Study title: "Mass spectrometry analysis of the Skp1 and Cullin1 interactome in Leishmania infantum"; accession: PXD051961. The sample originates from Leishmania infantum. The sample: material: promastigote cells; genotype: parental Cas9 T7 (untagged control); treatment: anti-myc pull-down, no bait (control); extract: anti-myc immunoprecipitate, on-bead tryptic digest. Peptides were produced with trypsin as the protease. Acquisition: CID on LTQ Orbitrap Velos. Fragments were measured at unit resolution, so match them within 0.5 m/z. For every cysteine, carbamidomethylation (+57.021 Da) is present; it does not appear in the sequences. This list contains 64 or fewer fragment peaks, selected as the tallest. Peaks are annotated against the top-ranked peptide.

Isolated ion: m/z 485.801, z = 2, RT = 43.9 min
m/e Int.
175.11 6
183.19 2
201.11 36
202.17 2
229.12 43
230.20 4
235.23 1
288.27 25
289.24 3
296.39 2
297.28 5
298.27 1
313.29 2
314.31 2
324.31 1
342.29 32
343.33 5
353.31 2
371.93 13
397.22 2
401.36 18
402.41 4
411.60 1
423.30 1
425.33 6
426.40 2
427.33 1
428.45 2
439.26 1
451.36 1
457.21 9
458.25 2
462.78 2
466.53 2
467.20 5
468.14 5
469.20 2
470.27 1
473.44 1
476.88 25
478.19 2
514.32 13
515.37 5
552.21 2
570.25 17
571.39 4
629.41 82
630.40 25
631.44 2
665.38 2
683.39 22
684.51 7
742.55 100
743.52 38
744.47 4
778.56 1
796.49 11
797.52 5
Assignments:
175.11	y(1)
201.11	a(2)
229.12	b(2)
288.27	y(2)
314.31	a(3)
342.29	b(3)
371.93	y(6)²⁺
428.45	y(7)²⁺
476.88	p-H2O²⁺
629.41	y(5)
630.40	y(5) 13C
665.38	b(6)-H2O
683.39	b(6)
684.51	b(6) 13C
742.55	y(6)
743.52	y(6) 13C
796.49	b(7)
797.52	b(7) 13C
Best match: DILEIVIR [0.55] / DILEVIIR [0.40]
Neutral mass: 969.587 Da